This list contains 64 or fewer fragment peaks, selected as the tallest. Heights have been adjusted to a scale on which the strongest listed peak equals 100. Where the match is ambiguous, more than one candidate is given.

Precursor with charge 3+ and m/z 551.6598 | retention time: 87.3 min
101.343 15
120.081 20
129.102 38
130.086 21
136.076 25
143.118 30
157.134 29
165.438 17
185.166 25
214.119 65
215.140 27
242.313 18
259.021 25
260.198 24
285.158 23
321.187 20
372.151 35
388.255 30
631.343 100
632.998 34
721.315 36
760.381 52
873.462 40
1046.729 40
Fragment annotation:
- y1-H2O, 129.102
- y1-NH3, 130.086
- b3, 214.119
- y2, 260.198
- b4, 285.158
- int(NEGA), 372.151
- y4, 388.255
- y6, 631.343
- y7, 760.381
- y8, 873.462
Possible peptides:
* GGVAILVGILENEGALK 90%
PTMs: none; Error: +4.0 ppm; From protein: Periplasmic binding protein domain-containing protein (HMPREF9195_00919, A0AA87NRE5); Position in protein: 167-183; Observed mass: 1651.958 Da

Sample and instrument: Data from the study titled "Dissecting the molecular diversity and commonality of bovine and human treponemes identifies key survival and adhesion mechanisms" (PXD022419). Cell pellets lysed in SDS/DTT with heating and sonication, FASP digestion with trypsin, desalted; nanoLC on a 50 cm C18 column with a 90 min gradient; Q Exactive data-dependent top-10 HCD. Conditions of this sample: material: cell pellet. Proteins were digested with trypsin. Data were collected on Q Exactive.